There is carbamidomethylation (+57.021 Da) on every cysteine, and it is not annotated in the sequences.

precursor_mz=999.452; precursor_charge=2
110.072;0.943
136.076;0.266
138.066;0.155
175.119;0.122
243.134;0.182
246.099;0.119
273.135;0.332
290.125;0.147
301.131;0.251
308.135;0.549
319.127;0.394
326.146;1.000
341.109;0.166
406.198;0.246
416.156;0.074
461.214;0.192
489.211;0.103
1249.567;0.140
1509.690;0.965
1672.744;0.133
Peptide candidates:
* TSHYPYSEEVLQ(+0.98)LCDR: 0.75
Measured neutral mass: 1996.889 Da
What each peak is:
- 110.072: imm(H)
- 136.076: imm(Y)
- 175.119: y1
- 243.134: internal LQ(+0.98)
- 273.135: internal HY-CO
- 301.131: internal HY
- 308.135: b3-H2O
- 326.146: b3
- 461.214: a4
- 489.211: b4
- 1249.567: y10
- 1509.690: y12
- 1672.744: y13

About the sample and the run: This sample is of Rattus norvegicus origin. The study defines the protein composition of scent marks deposited by female rats and compares it with voided urine and clitoral gland extracts to identify the tissue origin of scent proteins. Samples come from Brown Norway and Wistar Han laboratory females and from wild-caught females, and were analysed by label-free quantitative proteomics. Conditions of this sample: method: nanoLC-MS/MS, data-dependent acquisition, label-free. Proteolysis: trypsin.